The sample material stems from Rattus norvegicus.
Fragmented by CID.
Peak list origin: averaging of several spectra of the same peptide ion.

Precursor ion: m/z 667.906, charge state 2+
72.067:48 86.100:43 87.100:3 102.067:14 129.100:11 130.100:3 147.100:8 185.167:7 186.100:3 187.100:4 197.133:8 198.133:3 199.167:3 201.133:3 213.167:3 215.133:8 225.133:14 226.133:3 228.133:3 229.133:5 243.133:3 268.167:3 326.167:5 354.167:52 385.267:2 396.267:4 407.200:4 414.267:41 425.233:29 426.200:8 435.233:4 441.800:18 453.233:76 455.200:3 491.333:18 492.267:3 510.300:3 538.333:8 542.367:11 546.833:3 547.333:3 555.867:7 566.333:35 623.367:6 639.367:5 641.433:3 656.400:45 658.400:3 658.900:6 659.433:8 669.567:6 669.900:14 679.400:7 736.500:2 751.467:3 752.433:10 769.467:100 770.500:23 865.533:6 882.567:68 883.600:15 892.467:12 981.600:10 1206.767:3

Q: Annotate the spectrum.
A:
ion	m/z
y4	414.267
y5	542.367
y6	656.400
y7	769.467
y8	882.567
y8 2+	441.800
y9 2+	491.333
y10 2+	555.867
b3	354.167
b4	453.233
b5	566.333
b6	679.400
y1-H2O	129.100
y4-H2O	396.267
y6-NH3	639.367
y8-NH3	865.533
y10-H2O 2+	546.833
y10-NH3 2+	547.333
y11-NH3	1206.767
b4-H2O	435.233
a2	197.133
a3	326.167
a4	425.233
precursor-H2O 2+	658.900
int(LN)	228.133
int(LE)	243.133
int(PGL)	268.167
a2 13C	198.133

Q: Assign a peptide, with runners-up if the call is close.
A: Q(pyro)LEVILNKPGLK
Est. probability: 99%

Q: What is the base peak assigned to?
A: m/z 769.467 is assigned as y7, that is, the last 7 residues (LNKPGLK), charge 1+.